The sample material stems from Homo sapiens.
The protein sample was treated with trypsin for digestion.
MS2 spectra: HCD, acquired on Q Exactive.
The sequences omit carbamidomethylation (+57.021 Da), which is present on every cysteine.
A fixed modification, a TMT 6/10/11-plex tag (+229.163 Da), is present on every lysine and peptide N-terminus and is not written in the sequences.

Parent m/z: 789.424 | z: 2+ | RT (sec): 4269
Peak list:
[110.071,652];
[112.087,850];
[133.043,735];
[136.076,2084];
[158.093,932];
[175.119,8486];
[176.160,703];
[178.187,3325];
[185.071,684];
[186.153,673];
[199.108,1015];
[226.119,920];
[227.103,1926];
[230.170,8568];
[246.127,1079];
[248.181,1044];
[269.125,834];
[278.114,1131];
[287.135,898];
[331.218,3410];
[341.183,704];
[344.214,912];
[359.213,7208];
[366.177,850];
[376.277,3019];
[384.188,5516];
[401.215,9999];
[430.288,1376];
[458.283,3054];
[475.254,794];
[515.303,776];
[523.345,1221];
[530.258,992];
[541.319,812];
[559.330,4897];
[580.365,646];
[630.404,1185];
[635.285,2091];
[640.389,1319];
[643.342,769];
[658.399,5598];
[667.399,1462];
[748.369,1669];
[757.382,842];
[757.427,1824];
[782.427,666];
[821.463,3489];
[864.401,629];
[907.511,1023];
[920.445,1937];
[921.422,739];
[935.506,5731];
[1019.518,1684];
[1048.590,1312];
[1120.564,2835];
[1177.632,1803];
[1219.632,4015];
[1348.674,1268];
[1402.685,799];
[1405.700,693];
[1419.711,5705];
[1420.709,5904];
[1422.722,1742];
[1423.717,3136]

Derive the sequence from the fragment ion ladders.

The 2+ precursor at m/z 789.424 corresponds to a neutral mass of 1576.833 Da.

y series, C-terminal residue first, counted from water plus a proton (19.018):
y1 175.119: +156.101 = R
y3 401.215: +226.096 = perhaps E + P (order unknown)
y4 530.258: +129.043 = E
y5 643.342: +113.084 = L/I
y6 757.382: +114.040 = N
y7 920.445: +163.063 = Y
y8 1019.518: +99.073 = V
y9 1120.564: +101.046 = T
y10 1219.632: +99.068 = V
Delta mass, final y ion to intact peptide (MH+): 358.21 = E with the terminal +229.16

The b series goes from the N-terminus, and its starting value is a proton (1.007):
b1 359.213: +358.206 = E with the terminal +229.16
b2 458.283: +99.070 = V
b3 559.330: +101.047 = T
b4 658.399: +99.069 = V
b5 821.463: +163.064 = Y
b6 935.506: +114.043 = N
b7 1048.590: +113.084 = L/I
b8 1177.632: +129.042 = E
From the final b ion to the whole peptide (MH+ minus water): 382.20 = an unread stretch

The steps fix EVTVYNLE<226.096>R, where a mass stands for residues that they leave open. Each L may be isoleucine.

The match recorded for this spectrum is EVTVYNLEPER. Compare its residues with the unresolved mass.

Gap 226.096 -> PE (226.095)
Calculated mass 1576.830 Da; observed 1576.833 Da.

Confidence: 99%
Assignments:
112.087  R-NH3 immonium
136.076  Y immonium
158.093  y1-NH3+
175.119  y1+
199.108  int EP-CO
227.103  int EP
230.170  intact tag
278.114  int YN
287.135  y2-NH3+
331.218  a1+
359.213  b1+
384.188  y3-NH3+
401.215  y3+
430.288  a2+
458.283  b2+
530.258  y4+
541.319  b3-H2O+
559.330  b3+
630.404  a4+
640.389  b4-H2O+
643.342  y5+
658.399  b4+
757.382  y6+
821.463  b5+
907.511  a6+
920.445  y7+
935.506  b6+
1019.518  y8+
1048.590  b7+
1120.564  y9+
1177.632  b8+
1219.632  y10+